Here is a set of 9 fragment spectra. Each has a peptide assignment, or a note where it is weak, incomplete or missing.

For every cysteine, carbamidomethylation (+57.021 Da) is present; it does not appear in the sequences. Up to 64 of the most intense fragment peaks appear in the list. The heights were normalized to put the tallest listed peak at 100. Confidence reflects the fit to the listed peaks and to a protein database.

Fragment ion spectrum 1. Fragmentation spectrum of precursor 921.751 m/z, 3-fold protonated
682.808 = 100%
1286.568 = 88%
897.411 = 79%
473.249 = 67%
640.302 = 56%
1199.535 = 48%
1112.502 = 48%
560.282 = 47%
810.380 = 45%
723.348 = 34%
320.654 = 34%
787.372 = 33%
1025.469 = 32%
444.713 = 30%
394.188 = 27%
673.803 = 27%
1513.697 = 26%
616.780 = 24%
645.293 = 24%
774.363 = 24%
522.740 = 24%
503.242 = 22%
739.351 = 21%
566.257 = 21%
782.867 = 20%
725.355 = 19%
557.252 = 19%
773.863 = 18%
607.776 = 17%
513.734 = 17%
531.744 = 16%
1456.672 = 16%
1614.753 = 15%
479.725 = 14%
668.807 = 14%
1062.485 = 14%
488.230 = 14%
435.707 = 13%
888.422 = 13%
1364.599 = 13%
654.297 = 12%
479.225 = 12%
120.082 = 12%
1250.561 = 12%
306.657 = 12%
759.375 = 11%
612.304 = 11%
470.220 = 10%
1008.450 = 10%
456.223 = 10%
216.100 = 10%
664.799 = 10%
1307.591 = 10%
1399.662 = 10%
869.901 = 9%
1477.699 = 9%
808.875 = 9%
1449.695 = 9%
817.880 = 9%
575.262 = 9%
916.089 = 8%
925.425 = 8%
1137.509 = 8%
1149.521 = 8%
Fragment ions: 120.082 = imm. F, 216.100 = internal-SQ, 320.654 = b5 2+, 394.188 = b6 2+, 435.707 = b7-H2O 2+, 444.713 = b7 2+, 456.223 = y4-NH3, 473.249 = y4, 479.225 = b8-H2O 2+, 479.725 = b8-H2O 2+ M+1, 488.230 = b8 2+, 503.242 = b4, 522.740 = b9-H2O 2+, 531.744 = b9 2+, 560.282 = y5, 566.257 = b10-H2O 2+, 575.262 = b10 2+, 612.304 = a5, 616.780 = b11-H2O 2+, 640.302 = b5, 645.293 = b12-H2O 2+, 654.297 = b12 2+, 673.803 = b13-H2O 2+, 682.808 = b13 2+, 723.348 = y6, 739.351 = b14 2+, 759.375 = a6, 773.863 = b15-H2O 2+, 774.363 = b15-H2O 2+ M+1, 782.867 = b15 2+, 787.372 = b6, 810.380 = y7, 869.901 = b17 2+, 888.422 = b7, 897.411 = y8, 916.089 = prec-NH3 3+, 1008.450 = y9-NH3, 1025.469 = y9, 1062.485 = b9, 1112.502 = y10, 1149.521 = b10, 1199.535 = y11, 1250.561 = b11, 1286.568 = y12, 1307.591 = b12, 1364.599 = b13, 1399.662 = y13, 1449.695 = a14, 1456.672 = y14, 1477.699 = b14, 1513.697 = y15, 1614.753 = y16
Candidates:
#1 R[Methyl]SNMHFTSSSTGGLSSSQSSYSPSNR, 0.85
#2 other, 0.15

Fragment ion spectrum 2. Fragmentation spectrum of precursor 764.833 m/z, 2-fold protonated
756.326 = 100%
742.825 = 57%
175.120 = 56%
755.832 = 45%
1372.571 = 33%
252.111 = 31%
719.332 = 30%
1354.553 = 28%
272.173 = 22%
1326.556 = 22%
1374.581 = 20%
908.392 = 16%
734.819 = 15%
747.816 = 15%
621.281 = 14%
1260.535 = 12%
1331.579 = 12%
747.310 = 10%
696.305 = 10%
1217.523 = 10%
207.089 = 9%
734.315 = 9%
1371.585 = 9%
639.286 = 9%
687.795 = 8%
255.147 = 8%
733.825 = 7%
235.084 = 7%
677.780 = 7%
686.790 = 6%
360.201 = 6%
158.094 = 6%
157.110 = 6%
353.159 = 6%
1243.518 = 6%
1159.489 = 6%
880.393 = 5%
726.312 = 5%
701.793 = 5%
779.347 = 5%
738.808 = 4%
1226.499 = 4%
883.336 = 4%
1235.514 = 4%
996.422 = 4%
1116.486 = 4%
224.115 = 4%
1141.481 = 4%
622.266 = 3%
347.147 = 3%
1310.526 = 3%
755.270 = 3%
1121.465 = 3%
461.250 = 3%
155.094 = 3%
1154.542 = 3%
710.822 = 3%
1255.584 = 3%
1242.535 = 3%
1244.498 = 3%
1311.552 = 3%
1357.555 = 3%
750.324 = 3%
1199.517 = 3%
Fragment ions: no ion series assigned
Candidates: no reliable match

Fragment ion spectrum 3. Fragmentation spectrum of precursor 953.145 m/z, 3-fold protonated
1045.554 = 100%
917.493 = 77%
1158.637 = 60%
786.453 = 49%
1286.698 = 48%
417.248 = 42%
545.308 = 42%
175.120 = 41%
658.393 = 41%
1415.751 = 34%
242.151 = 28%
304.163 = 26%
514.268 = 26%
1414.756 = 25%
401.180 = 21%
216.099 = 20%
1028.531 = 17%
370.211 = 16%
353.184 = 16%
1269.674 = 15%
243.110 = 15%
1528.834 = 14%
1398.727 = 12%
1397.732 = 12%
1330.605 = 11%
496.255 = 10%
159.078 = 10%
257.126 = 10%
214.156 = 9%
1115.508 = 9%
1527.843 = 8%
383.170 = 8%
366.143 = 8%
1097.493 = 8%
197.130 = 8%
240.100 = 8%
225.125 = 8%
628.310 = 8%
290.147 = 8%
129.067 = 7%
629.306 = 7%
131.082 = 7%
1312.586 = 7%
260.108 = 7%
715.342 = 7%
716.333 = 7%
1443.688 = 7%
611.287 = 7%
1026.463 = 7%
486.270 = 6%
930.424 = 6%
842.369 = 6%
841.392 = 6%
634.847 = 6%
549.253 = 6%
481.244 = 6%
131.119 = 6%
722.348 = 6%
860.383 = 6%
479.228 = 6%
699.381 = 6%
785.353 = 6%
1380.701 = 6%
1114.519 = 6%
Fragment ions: 129.067 = internal-AG, 131.082 = a2, 159.078 = b2, 175.120 = y1, 214.156 = internal-QL-CO, 216.099 = b3, 242.151 = internal-QL, 243.110 = internal-GGQ, 257.126 = internal-QQ, 260.108 = internal-QM, 304.163 = y2, 370.211 = internal-QLQ, 383.170 = b5-H2O, 401.180 = b5, 417.248 = y3, 486.270 = a6, 496.255 = b6-H2O, 514.268 = b6, 545.308 = y4, 611.287 = b7-H2O, 634.847 = y10-H2O 2+, 658.393 = y5, 716.333 = b8, 785.353 = b9-H2O, 786.453 = y6, 842.369 = b10-H2O, 860.383 = b10, 917.493 = y7, 1026.463 = b12-H2O, 1028.531 = y8-NH3, 1045.554 = y8, 1097.493 = b13-H2O, 1115.508 = b13, 1158.637 = y9, 1269.674 = y10-NH3, 1286.698 = y10, 1312.586 = b15-H2O, 1330.605 = b15, 1397.732 = y11-NH3, 1398.727 = y11-NH3 M+1, 1414.756 = y11, 1415.751 = y11 M+1, 1443.688 = b16, 1527.843 = y12, 1528.834 = y12 M+1
Candidates:
#1 SAGGQLN[Deamidated]SSGPSASQLQQLQMQLQLER, 0.70
#2 other, 0.30

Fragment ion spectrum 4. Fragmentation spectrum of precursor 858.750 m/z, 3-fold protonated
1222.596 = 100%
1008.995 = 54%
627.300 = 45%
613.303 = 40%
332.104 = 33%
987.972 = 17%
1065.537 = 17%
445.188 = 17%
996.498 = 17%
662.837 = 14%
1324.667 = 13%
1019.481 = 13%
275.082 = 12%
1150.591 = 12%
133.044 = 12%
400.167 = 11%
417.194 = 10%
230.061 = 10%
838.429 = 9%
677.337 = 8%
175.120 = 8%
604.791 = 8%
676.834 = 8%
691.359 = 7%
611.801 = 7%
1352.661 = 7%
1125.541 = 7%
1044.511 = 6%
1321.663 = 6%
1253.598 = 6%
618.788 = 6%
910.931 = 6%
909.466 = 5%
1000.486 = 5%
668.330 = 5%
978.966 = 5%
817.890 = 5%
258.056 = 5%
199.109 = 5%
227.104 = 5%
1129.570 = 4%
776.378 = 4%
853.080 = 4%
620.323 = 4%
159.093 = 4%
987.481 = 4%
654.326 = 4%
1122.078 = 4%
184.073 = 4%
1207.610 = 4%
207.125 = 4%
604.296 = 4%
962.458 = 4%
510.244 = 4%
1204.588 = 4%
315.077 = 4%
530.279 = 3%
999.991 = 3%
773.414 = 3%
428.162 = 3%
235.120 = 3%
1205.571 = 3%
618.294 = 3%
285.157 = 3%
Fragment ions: no ion series assigned
Candidates: unassigned

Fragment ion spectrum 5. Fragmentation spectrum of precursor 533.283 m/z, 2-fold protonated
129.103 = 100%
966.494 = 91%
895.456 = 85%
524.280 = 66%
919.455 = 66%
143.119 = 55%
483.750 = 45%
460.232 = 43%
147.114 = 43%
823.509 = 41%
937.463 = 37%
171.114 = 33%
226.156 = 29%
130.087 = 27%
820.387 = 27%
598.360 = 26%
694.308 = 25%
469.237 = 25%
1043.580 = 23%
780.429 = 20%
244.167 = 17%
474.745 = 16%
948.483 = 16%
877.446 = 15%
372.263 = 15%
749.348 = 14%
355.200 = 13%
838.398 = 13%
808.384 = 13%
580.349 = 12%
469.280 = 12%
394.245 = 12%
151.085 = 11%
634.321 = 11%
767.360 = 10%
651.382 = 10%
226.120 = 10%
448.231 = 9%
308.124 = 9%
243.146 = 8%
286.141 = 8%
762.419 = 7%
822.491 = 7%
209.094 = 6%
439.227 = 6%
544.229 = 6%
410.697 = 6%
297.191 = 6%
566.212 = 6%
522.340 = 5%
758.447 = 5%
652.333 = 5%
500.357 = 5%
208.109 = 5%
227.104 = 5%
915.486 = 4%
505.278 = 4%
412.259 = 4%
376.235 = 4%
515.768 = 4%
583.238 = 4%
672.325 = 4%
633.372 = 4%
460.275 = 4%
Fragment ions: no ion series assigned
Candidates: unknown

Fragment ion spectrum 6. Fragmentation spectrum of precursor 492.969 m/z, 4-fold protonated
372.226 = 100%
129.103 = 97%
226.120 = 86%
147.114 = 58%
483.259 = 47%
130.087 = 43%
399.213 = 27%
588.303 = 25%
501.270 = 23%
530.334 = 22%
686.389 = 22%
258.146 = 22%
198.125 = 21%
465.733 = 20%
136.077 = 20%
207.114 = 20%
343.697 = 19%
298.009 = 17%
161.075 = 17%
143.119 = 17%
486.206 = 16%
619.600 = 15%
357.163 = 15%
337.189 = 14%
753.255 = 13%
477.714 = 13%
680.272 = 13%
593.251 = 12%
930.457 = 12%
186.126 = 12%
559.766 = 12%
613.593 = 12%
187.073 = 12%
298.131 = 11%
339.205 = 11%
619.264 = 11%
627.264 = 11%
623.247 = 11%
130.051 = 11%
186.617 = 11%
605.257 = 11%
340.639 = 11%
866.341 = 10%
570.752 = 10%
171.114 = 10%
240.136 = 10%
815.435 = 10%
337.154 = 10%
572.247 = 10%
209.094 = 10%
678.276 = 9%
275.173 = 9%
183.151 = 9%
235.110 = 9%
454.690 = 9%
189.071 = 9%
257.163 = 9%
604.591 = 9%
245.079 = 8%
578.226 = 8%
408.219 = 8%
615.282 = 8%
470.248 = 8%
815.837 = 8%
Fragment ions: 129.103 = y1-H2O, 130.087 = y1-NH3, 147.114 = y1, 161.075 = internal-GM-CO, 183.151 = a2, 186.126 = internal-GK, 186.617 = y3 2+, 187.073 = internal-EG, 189.071 = internal-GM, 198.125 = internal-PQ-CO, 226.120 = internal-PQ, 245.079 = internal-DE, 257.163 = y2-H2O, 258.146 = y2-NH3, 275.173 = y2, 339.205 = b3, 343.697 = y6 2+, 357.163 = internal-PQM, 372.226 = y3, 399.213 = y7-H2O 2+, 408.219 = y7 2+, 465.733 = y8 2+, 470.248 = b4, 483.259 = y4-H2O, 501.270 = y4, 559.766 = y10 2+, 615.282 = y11-H2O 2+, 619.264 = y16 3+, 619.600 = y16 3+ M+1, 686.389 = y6, 815.435 = y7, 815.837 = y14 2+, 930.457 = y8
Candidates:
#1 LPQMETEGMDEGKEPQK and a sodium ion in place of a proton (+21.982 Da), position not fixed by the fragments, 0.90

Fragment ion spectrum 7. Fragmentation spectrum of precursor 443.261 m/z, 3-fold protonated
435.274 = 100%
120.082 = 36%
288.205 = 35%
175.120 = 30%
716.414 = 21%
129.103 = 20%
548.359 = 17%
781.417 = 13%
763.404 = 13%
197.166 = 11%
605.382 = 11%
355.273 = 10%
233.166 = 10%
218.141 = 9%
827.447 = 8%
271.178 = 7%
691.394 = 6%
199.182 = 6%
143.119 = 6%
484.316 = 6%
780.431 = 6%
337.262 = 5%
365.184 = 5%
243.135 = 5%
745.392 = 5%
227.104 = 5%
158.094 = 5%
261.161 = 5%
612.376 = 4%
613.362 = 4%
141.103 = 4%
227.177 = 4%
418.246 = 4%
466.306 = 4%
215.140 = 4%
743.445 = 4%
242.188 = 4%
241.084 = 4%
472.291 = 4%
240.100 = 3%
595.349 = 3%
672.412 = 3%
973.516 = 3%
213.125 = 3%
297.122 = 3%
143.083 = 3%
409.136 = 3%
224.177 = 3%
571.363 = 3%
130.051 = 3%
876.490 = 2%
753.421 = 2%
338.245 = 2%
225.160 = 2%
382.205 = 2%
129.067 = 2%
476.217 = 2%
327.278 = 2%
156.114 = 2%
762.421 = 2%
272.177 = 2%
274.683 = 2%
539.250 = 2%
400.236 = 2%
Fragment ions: 120.082 = imm. F, 158.094 = y1-NH3, 175.120 = y1, 199.182 = internal-LL-CO, 215.140 = internal-LE-CO, 218.141 = y3 2+, 224.177 = b2-H2O, 225.160 = b2-NH3, 227.177 = internal-LL, 233.166 = internal-IF-CO, 240.100 = internal-E[Dehydrated]Q, 241.084 = internal-EE[Dehydrated], 242.188 = b2, 243.135 = internal-LE, 261.161 = internal-IF, 271.178 = y2-NH3, 274.683 = y4 2+, 288.205 = y2, 297.122 = internal-E[Dehydrated]QG, 327.278 = a3, 337.262 = b3-H2O, 338.245 = b3-NH3, 355.273 = b3, 382.205 = b7-NH3 2+, 418.246 = y3-NH3, 435.274 = y3, 466.306 = b4-H2O, 484.316 = b4, 548.359 = y4, 595.349 = b5, 605.382 = y5, 716.414 = y6-NH3, 762.421 = b7-H2O, 763.404 = b7-NH3, 780.431 = b7, 827.447 = y7-NH3, 876.490 = b8-NH3, 973.516 = y8
Candidates:
#1 KLLEE[Dehydrated]QGIFLR, 0.85
#2 KLLE[Dehydrated]EQGIFLR, 0.05

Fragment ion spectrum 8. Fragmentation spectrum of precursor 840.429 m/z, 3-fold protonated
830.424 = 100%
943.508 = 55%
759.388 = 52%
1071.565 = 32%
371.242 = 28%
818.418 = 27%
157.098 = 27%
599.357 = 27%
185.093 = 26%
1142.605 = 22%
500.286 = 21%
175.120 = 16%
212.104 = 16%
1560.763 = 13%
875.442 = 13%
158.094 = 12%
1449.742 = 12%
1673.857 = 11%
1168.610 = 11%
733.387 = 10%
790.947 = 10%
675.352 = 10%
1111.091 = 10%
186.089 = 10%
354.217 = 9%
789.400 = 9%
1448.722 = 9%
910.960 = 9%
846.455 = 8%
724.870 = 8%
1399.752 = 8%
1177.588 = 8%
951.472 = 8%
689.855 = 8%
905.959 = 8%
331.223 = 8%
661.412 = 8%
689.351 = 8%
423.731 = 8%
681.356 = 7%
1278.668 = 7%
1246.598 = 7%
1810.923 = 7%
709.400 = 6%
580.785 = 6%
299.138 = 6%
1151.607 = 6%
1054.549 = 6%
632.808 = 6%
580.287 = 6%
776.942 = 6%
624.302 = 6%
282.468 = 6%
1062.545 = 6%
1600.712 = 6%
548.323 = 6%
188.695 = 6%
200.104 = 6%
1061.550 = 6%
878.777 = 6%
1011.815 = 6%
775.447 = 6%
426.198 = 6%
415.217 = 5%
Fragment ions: no ion series assigned
Candidates: no reliable match

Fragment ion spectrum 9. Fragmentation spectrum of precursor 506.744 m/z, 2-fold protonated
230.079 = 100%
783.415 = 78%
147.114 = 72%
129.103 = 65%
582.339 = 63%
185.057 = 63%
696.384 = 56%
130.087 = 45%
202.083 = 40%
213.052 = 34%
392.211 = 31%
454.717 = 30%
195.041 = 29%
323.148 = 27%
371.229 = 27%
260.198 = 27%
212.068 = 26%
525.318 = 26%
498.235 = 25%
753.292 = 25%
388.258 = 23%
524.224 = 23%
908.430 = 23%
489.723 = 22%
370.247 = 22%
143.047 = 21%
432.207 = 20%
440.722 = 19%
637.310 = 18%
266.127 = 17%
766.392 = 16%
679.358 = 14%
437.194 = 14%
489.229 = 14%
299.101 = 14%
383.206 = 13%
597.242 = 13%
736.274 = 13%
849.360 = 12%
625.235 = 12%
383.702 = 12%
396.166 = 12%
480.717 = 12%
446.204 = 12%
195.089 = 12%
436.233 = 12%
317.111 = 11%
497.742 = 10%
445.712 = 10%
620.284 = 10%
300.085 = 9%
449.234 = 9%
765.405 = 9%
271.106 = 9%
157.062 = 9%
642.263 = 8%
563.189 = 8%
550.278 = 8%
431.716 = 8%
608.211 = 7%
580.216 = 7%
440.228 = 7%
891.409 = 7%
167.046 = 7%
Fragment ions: 129.103 = y1-H2O, 130.087 = y1-NH3, 147.114 = y1, 195.089 = internal-GH, 202.083 = a2, 212.068 = b2-H2O, 213.052 = b2-NH3, 230.079 = b2, 260.198 = y2, 266.127 = internal-HQ, 299.101 = b3-H2O, 300.085 = b3-NH3, 317.111 = b3, 323.148 = internal-GHQ, 370.247 = y3-H2O, 371.229 = y3-NH3, 383.206 = y7-H2O 2+, 383.702 = y7-NH3 2+, 388.258 = y3, 392.211 = y7 2+, 396.166 = internal-SNGH, 436.233 = internal-GHQL, 437.194 = internal-NGHQ, 440.228 = y8-H2O 2+, 440.722 = y8-NH3 2+, 449.234 = y8 2+, 497.742 = prec-H2O 2+, 498.235 = prec-NH3 2+, 525.318 = y4, 582.339 = y5, 597.242 = a6, 608.211 = b6-NH3, 625.235 = b6, 679.358 = y6-NH3, 696.384 = y6, 736.274 = b7-NH3, 753.292 = b7, 765.405 = y7-H2O, 766.392 = y7-NH3, 783.415 = y7, 849.360 = b8-NH3
Candidates:
#1 N[Deamidated]NSNGHQLK, 0.98

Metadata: Peptides were produced with trypsin as the protease. Instrument = Orbitrap Exploris 480; fragmentation = HCD.